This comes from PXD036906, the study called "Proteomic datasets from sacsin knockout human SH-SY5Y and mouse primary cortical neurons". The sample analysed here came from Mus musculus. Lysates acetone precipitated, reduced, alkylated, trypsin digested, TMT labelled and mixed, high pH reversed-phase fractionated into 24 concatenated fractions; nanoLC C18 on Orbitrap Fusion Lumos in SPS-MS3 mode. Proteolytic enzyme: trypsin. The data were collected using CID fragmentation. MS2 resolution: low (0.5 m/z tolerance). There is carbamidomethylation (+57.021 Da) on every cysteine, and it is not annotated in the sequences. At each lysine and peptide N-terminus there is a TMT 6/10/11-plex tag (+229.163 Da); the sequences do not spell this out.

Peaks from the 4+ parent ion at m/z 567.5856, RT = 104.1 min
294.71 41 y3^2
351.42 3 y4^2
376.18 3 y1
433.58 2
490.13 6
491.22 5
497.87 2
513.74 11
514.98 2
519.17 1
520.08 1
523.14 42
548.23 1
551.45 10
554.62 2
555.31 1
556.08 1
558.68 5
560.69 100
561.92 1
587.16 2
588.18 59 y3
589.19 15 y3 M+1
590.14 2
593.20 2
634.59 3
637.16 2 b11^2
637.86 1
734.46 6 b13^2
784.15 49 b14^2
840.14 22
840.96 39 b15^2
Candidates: {"AALVGGTTM[Oxidation]IIGHVLPDK": 0.99}
Calculated mass: 2266.3125 Da
Mass error: +0.4 ppm
Explained intensity: 49%
Cleavages seen: 5 of 17
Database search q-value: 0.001
Protein: Dihydropyrimidinase-related protein 5 (Dpysl5, Q9EQF6)
Residues: 88-105
Organism: Mus musculus
Measured neutral mass: 2266.313 Da
Order not shown by the fragments: A1-I11, G12-H13, P16-D17